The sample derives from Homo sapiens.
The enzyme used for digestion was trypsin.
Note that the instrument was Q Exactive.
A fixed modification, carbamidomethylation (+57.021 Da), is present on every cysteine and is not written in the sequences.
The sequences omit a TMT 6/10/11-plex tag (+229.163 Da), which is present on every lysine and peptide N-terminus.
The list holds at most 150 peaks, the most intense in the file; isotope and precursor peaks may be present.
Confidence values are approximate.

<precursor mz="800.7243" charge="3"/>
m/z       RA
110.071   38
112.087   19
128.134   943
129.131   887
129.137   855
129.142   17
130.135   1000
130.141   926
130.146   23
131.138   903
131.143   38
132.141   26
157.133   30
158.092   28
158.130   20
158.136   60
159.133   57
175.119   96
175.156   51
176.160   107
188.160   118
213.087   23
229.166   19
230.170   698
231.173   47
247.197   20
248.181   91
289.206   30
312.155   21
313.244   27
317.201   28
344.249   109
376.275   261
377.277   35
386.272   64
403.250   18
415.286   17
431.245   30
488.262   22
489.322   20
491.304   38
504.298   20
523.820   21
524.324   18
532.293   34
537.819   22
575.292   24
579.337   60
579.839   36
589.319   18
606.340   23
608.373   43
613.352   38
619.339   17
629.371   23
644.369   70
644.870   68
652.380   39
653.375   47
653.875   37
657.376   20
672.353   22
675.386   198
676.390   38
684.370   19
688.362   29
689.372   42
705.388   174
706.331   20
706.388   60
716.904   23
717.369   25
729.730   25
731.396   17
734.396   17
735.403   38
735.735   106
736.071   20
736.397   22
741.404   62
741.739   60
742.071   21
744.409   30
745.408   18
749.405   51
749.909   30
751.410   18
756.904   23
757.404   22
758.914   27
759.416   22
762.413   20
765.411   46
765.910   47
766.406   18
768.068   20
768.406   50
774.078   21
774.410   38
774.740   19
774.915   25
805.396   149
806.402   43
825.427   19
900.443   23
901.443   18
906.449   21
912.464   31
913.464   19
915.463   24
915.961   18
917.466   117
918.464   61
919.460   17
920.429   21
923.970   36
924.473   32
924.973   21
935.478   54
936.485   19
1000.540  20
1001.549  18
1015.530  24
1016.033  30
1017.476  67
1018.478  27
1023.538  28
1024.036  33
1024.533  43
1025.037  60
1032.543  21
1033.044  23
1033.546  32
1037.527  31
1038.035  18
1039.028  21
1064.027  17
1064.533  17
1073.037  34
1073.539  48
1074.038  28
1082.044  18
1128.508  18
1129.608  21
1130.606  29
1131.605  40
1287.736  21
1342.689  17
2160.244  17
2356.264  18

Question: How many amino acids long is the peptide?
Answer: 17 residues in total.

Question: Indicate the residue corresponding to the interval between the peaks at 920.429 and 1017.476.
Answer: The two peaks differ by 97.047; this matches proline (P), residue mass 97.053.

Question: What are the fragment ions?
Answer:
y1 +R: 175.119
y4 +QNA: 488.262
y5 +S: 575.292
y6 +M: 706.331
y7 +V: 805.396
y8 +D: 920.429
y9 +P: 1017.476
y13++: 906.449
b1 +S: 317.201
b2 +N: 431.245
b3 +T: 532.293
b4 +G: 589.319
b5 +Q: 717.369
b6++ +K: 537.819
y1-NH3: 158.092
y10-NH3: 1128.508
b7-H3PO4++: 579.337
b10-H3PO4++: 749.405
a1: 289.206
a2: 403.250
a3: 504.298
precursor-H3PO4+++: 768.068
R-NH3 immonium: 112.087
whole tag: 230.170
tag reporter: 128.134
tag reporter: 129.131
tag reporter: 129.137
tag reporter: 129.142
tag reporter: 130.135
tag reporter: 130.141
tag reporter: 130.146
tag reporter: 131.138
tag reporter: 131.143
tag reporter iso1: 132.141
whole tag iso1: 231.173
b7-H3PO4++ iso1: 579.839
b10-H3PO4++ iso1: 749.909
precursor-H3PO4+++ iso1: 768.406
y7 iso1: 806.402
y9 iso1: 1018.478

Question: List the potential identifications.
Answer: SNTGQKT(+79.97)QPDVMSQNAR (highly likely)

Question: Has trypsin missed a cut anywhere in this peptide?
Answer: Uncut after K6; total 1.

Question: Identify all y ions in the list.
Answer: y1, y4, y5, y6, y7, y8, y9 and y13.

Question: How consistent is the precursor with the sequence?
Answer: Error -6.6 ppm vs. calculated m/z 800.7296.

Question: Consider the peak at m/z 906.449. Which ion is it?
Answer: The peak at m/z 906.449 is the ion y13++, which here means the last 13 residues (QKTQPDVMSQNAR), charge 2+.